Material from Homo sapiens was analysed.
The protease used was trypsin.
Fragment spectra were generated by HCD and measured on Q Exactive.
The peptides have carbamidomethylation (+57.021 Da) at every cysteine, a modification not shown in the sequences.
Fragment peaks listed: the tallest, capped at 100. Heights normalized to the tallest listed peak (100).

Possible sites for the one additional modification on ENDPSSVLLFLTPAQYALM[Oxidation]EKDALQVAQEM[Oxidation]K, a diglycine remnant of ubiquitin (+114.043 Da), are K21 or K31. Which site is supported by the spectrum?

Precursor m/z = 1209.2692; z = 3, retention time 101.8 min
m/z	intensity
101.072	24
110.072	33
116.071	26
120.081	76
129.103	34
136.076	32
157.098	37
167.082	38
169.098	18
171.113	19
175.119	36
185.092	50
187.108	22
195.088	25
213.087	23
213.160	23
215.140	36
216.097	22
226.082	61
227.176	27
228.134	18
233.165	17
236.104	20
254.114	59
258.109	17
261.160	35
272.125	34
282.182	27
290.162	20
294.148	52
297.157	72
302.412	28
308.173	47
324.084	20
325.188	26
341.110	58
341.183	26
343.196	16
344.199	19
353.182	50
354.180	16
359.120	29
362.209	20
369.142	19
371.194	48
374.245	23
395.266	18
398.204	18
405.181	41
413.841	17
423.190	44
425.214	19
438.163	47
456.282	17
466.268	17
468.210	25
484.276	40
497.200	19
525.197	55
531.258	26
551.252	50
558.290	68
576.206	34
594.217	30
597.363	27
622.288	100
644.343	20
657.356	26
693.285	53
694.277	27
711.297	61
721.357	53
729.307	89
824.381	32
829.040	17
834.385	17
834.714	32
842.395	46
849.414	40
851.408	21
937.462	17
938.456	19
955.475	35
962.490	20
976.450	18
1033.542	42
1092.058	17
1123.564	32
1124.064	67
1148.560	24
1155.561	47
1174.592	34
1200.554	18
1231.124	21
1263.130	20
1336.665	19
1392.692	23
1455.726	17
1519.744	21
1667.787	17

The position is K21, as in ENDPSSVLLFLTPAQYALM[Oxidation]EK[GG]DALQVAQEM[Oxidation]K. K21 accounts for y(2) at 294.148, y(5) at 622.288 and y(6) at 721.357, which K31 cannot do.

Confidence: 99%
Peak identities: 294.148 is y(2); 423.190 is y(3); 551.252 is y(4); 622.288 is y(5); 721.357 is y(6); 849.414 is y(7); 425.214 is y(7)^2; 962.490 is y(8); 1033.542 is y(9); 1148.560 is y(10); 1519.744 is y(12); 1155.561 is y(19)^2; 1392.692 is y(23)^2; 359.120 is b(3); 729.307 is b(7); 842.395 is b(8); 955.475 is b(9); 129.103 is y(1)-H2O; 405.181 is y(3)-H2O; 558.290 is y(5)-CH4SO; 657.356 is y(6)-CH4SO; 1123.564 is y(19)-CH4SO^2; 226.082 is b(2)-H2O; 341.110 is b(3)-H2O; 438.163 is b(4)-H2O; 525.197 is b(5)-H2O; 711.297 is b(7)-H2O; 824.381 is b(8)-H2O; 937.462 is b(9)-H2O; 938.456 is b(9)-NH3; 216.097 is a(2); 254.114 is internal-PSS-H2O; 272.125 is internal-PSS; 297.157 is internal-PAQ; 344.199 is internal-FLT-H2O; 362.209 is internal-FLT; 371.194 is internal-PSSV; 374.245 is internal-LLF; 398.204 is internal-TPAQ; 484.276 is internal-PSSVL; 531.258 is internal-PAQYA; 597.363 is internal-PSSVLL; 644.343 is internal-PAQYAL; 101.072 is immonium Q; 120.081 is immonium F; 136.076 is immonium Y; 1124.064 is y(19)-CH4SO^2 iso1